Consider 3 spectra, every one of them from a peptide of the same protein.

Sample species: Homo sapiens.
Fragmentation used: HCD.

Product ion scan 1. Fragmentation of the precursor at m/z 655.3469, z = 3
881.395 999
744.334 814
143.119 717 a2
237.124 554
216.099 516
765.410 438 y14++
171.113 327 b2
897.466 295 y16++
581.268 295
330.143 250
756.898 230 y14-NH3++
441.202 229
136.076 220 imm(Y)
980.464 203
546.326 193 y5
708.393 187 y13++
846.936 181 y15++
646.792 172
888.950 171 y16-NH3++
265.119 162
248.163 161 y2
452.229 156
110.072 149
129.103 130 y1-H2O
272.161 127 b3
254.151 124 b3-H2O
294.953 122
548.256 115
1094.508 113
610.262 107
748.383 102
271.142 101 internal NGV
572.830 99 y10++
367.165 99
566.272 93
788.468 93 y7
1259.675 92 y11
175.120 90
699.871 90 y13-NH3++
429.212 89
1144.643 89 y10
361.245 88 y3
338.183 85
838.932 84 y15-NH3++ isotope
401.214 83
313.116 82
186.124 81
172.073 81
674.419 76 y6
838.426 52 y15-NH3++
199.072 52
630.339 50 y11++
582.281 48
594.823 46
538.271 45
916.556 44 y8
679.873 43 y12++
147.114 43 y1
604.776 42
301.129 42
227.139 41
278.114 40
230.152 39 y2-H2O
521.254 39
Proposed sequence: AVTYNGVDNNKNKGQLTK, secure, 99%
Apparently also in the isolation window: TNNVHYENYR (2+, m/z 655.30): y1 = 175.12; b2 = 216.10; b3 = 330.14; y2 = 338.18; b4 = 429.21; y3 = 452.23; b5 = 566.27; y4 = 581.27; y5 = 744.33; y6 = 881.40; y7 = 980.46; y8 = 1094.51

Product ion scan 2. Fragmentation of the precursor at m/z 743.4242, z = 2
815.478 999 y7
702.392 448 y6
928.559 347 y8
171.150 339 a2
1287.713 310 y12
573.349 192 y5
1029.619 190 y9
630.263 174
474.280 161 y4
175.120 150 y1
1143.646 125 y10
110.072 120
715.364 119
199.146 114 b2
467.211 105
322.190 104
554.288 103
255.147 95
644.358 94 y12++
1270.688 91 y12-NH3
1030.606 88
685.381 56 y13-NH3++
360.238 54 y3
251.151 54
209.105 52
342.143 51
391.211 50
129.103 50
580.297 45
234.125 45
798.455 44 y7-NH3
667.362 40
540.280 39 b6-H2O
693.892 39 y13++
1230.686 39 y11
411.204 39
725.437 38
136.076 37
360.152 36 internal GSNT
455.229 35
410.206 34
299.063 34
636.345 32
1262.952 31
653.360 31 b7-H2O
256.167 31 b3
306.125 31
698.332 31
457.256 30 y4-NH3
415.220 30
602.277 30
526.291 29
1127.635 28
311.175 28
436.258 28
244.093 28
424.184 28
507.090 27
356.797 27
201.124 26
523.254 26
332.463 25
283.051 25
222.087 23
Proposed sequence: VVGSNTIIEVNGKR, secure, 99%

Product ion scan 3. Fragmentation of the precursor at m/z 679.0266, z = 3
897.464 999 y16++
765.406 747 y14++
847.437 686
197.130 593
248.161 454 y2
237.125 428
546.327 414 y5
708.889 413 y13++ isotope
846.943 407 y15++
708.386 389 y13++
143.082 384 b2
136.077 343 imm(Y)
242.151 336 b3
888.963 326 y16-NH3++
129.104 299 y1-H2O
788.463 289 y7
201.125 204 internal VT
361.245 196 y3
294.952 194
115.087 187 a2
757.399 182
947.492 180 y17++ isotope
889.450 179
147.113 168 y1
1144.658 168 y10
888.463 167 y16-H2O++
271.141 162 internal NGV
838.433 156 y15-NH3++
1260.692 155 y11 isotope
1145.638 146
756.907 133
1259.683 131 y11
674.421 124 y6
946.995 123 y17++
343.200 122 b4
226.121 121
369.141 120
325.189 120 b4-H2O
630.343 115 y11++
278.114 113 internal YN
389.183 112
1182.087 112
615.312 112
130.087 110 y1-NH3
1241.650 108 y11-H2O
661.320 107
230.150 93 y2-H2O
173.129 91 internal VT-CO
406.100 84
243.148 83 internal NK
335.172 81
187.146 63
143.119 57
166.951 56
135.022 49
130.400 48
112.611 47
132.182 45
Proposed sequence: AAVTYNGVDNNKNKGQLTK, secure, 99%

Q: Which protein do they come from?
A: Septin-7 (SEPTIN7, Q16181).

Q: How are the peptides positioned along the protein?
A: VVGSNTIIEVNGKR (248-261), AAVTYNGVDNNKNKGQLTK (315-333), AVTYNGVDNNKNKGQLTK (316-333).

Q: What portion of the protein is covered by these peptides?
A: The protein has 437 residues and they cover 33 of them (8%).